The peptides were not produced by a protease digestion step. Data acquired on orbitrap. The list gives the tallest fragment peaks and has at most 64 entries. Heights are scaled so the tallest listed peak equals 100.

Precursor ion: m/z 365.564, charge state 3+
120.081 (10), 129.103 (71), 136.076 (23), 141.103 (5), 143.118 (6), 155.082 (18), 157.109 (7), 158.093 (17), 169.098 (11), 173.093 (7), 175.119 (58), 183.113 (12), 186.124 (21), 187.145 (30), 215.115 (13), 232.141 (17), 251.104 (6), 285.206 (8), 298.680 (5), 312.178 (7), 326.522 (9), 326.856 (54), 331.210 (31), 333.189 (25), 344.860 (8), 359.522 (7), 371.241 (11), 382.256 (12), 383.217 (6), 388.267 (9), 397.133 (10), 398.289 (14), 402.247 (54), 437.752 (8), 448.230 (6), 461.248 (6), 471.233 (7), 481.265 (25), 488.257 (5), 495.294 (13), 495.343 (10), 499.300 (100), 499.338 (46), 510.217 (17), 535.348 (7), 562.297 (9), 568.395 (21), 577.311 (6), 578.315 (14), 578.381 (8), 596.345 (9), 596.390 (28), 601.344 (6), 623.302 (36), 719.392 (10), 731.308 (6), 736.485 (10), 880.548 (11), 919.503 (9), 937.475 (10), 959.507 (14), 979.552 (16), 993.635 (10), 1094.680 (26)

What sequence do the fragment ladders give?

The precursor at m/z 365.564, charge 3+, has a neutral mass of 1093.670 Da.

y series, read from the C-terminus, beginning at water plus a proton (19.018):
y1 175.119: +156.101 = R
y2 232.141: +57.022 = G
y3 331.210: +99.069 = V
y4 402.247: +71.037 = A
y5 499.300: +97.053 = P
y? 880.548: +381.248 = a gap (residues unknown)
y? 993.635: +113.087 = L/I
From the last y ion to the whole peptide (MH+): 101.04 = T

For the b series, read from the N-terminus and start from a proton (1.007):
b? 371.241: +370.234 = a gap (residues unknown)
b? 499.338: +128.097 = K
b? 596.390: +97.052 = P

Between the cleavages of b 371.241 and y 880.548, by the precursor mass: 156.10 = R

matched_peptide = TLRKPPAVGR; calculated_mass = 1093.672 Da. Note that the steps do not separate L from I.

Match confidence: almost certain, 99%
Peak annotations:
141.10 internal PA-CO
157.11 y1-H2O
158.09 y1-NH3
169.10 internal PA
175.12 y1
186.12 b3(2+)
187.15 a2
215.12 y2-NH3
232.14 y2
285.21 internal RK
298.68 y6(2+)
331.21 y3
371.24 b3
382.26 internal RKP
398.29 internal LRK
402.25 y4
495.34 internal LRKP
499.30 y5
499.34 b4
568.40 a5
578.38 b5-H2O
596.39 b5
880.55 y8
993.64 y9
1094.68 prec